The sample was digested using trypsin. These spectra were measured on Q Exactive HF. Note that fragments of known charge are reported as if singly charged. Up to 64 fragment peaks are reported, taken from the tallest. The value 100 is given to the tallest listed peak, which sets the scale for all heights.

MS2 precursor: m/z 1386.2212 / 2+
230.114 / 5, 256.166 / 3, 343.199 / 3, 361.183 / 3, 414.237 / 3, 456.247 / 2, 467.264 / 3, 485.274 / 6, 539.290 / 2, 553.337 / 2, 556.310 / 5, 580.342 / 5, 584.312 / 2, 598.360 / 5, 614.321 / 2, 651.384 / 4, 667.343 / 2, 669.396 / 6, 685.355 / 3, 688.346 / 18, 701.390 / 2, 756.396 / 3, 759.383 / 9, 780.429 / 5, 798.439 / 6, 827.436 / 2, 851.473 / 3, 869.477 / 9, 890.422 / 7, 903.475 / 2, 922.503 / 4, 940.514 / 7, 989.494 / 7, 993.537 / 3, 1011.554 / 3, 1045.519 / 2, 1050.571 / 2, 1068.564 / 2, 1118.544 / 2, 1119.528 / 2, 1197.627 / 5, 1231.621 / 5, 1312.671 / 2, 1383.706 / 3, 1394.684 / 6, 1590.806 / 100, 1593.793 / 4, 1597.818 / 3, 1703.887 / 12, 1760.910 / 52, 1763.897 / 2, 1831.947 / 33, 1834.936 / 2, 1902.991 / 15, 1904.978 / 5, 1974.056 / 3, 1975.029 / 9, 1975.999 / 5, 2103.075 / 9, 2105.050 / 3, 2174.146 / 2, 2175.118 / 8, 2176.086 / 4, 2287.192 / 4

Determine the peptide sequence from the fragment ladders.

The neutral mass calculated from the precursor m/z 1386.2212 and charge 2+ is 2770.428 Da.

We read the y series from the C-terminus, starting from water plus a proton (19.018):
y(n) 361.183: +342.165 = a gap, perhaps R + W
y(n) 688.346: +327.163 = an unassigned stretch
y(n) 759.383: +71.037 = A
y(n) 890.422: +131.039 = M
y(n) 989.494: +99.072 = V
y(n) 1118.544: +129.050 = E
y(n) 1231.621: +113.077 = L/I
y(n) 1394.684: +163.063 = Y
y(n) 1590.806: +196.122 = a gap, perhaps P + V
y(n) 1703.887: +113.081 = L/I
y(n) 1760.910: +57.023 = G
y(n) 1831.947: +71.037 = A
y(n) 1902.991: +71.044 = A
y(n) 2103.075: +200.084 = a gap, perhaps A + E
y(n) 2287.192: +184.117 = a gap, perhaps A + L/I
From: last y ion; to: whole peptide (MH+); difference: 484.24 = an unassigned stretch

The b ladder begins at 1.007 (a proton) and is read from the N-terminus:
b2 230.114: +229.107 = a gap, perhaps Q + T
b3 343.199: +113.085 = L/I
b4 414.237: +71.038 = A
b5 485.274: +71.037 = A
b6 598.360: +113.086 = L/I
b7 669.396: +71.036 = A
b8 798.439: +129.043 = E
b9 869.477: +71.038 = A
b10 940.514: +71.037 = A
b11 1011.554: +71.040 = A
b12 1068.564: +57.010 = G

These steps get as far as {229.107}LAALAEAAAGL{196.122}YLEVMA{327.163}{342.165}, leaving the gaps open. Read L as L or I.

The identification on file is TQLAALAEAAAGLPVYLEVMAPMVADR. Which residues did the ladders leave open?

The gap of 229.107 is TQ, calculated 229.106.
The gap of 196.122 is PV, calculated 196.121.
The gap of 327.163 is PMV, calculated 327.162.
The gap of 342.165 is ADR, calculated 342.165.
The whole peptide comes to 2770.440 Da, against 2770.428 measured.

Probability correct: 0.99
Identified fragments: y3 at 361.183, y6 at 688.346, y7 at 759.383, y8 at 890.422, y9 at 989.494, y10 at 1118.544, y11 at 1231.621, y12 at 1394.684, y14 at 1590.806, y15 at 1703.887, y16 at 1760.910, y17 at 1831.947, y18 at 1902.991, y20 at 2103.075, y22 at 2287.192, b2 at 230.114, b3 at 343.199, b4 at 414.237, b5 at 485.274, b6 at 598.360, b7 at 669.396, b8 at 798.439, b9 at 869.477, b10 at 940.514, b11 at 1011.554, b12 at 1068.564, b5-H2O at 467.264, b6-H2O at 580.342, b7-H2O at 651.384, b8-H2O at 780.429, b9-H2O at 851.473, b10-H2O at 922.503, b11-H2O at 993.537, b12-H2O at 1050.571, internal-LAA at 256.166, internal-PVYLEV at 701.390